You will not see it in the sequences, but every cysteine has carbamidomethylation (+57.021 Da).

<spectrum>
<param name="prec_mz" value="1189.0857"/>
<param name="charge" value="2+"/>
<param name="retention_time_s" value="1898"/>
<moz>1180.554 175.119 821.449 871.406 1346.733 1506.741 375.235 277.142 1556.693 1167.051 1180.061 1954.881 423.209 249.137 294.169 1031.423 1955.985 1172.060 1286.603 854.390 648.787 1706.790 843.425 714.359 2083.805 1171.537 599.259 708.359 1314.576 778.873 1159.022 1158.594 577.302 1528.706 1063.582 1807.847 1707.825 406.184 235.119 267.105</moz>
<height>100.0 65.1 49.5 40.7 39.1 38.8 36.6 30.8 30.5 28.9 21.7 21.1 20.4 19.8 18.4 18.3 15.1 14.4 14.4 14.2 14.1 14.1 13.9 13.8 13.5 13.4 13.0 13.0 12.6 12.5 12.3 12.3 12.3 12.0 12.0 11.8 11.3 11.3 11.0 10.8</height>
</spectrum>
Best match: RHEFTAECPSVLELGFETVR 0.90
PTMs: only the fixed ones; Elemental formula: C104H161N29O33S; Mass error: +1.5 ppm; Intensity explained: 69%; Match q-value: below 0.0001; Organism: Mus musculus; Observed mass: 2376.157 Da; Stretches of unproven order: R1-H2, F4-E7, P9-V11, L12-E13, G15-E17, T18-V19
Peak identities:
- 175.12: y1 +R
- 375.24: y3 +TV
- 708.36: y6 +GFE
- 821.45: y7 +L
- 1063.58: y9 +LE
- 1346.73: y12 +PSV
- 1506.74: y13 +C
- 294.17: b2 +RH
- 423.21: b3 +E
- 871.41: b7
- 1031.42: b8 +C
- 1314.58: b11 +PSV
- 1556.69: b13 +LE
- 778.87: b13++
- 277.14: b2-NH3
- 406.18: b3-NH3
- 854.39: b7-NH3
- 599.26: b10-H2O++
- 648.79: b11-H2O++
- 1180.06: p-H2O++
- 1180.55: p-NH3++

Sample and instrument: The sample material stems from Mus musculus. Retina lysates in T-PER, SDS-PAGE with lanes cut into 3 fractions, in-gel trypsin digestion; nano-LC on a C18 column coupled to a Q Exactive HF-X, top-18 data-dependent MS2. Sample details: strain: C57BL/6J; material: retina; extract: global proteome (no glycan enrichment). The digestion used trypsin.